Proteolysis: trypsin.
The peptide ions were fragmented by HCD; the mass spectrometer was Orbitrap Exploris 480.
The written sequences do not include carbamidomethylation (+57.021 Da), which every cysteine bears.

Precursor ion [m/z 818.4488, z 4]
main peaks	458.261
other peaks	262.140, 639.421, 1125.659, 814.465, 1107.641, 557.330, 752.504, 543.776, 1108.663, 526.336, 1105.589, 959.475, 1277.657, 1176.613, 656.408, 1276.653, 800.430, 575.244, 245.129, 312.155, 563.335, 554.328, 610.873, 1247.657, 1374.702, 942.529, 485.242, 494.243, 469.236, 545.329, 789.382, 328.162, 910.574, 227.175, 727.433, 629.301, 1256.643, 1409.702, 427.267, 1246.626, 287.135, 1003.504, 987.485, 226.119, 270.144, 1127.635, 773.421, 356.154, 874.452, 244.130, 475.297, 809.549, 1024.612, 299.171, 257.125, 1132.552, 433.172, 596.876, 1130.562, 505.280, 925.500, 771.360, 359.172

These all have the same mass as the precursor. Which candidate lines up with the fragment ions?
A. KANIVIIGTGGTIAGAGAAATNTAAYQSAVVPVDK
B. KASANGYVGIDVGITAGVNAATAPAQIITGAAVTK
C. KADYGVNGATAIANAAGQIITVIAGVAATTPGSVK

A (KANIVIIGTGGTIAGAGAAATNTAAYQSAVVPVDK). How many b and y ions does each candidate match? 18 for A, 0 for B and 0 for C.

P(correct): 99%
What each peak is:
| m/z | ion |
|---|---|
| 262.140 | y2 |
| 458.261 | y4 |
| 557.330 | y5 |
| 656.408 | y6 |
| 727.433 | y7 |
| 814.465 | y8 |
| 942.529 | y9 |
| 1105.589 | y10 |
| 1176.613 | y11 |
| 1247.657 | y12 |
| 427.267 | b4 |
| 526.336 | b5 |
| 639.421 | b6 |
| 752.504 | b7 |
| 910.574 | b9 |
| 1024.612 | b11 |
| 1125.659 | b12 |
| 563.335 | b12(2+) |
| 244.130 | y2-H2O |
| 925.500 | y9-NH3 |
| 475.297 | b10-H2O(2+) |
| 1107.641 | b12-H2O |
| 554.328 | b12-H2O(2+) |
| 610.873 | b13-H2O(2+) |
| 227.175 | II internal |
| 257.125 | AGAG internal |
| 287.135 | ATN internal |
| 299.171 | ANI internal |
| 312.155 | PVD internal |